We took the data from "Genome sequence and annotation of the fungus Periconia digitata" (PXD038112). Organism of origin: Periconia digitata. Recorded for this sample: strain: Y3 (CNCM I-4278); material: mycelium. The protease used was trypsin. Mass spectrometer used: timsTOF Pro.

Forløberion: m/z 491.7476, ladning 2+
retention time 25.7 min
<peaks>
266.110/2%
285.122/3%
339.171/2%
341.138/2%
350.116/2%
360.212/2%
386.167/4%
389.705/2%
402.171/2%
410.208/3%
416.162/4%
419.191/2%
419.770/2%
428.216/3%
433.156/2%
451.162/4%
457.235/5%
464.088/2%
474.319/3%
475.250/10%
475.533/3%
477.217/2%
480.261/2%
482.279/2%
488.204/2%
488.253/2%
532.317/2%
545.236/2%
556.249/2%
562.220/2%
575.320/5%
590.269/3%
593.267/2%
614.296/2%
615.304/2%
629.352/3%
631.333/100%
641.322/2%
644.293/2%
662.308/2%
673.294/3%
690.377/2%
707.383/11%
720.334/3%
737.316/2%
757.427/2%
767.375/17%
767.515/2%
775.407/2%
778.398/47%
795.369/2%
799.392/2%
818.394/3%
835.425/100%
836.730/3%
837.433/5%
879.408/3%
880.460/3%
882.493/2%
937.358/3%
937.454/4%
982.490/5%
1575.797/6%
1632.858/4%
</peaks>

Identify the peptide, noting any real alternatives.
1. FGFGVDNVK [confident]

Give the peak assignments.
{"y7^2+": 389.71, "internal-FGVD": 419.19, "y4-18": 457.24, "y4": 475.25, "y6-17": 614.30, "y6": 631.33, "b7": 737.32, "y7": 778.40, "y8-17": 818.39, "y8": 835.43, "parent": 982.49}

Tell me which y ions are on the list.
y4, y6, y7 and y8.

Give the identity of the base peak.
At m/z 631.333 the ion is y6, which denotes the last 6 residues (GVDNVK), charge 1+.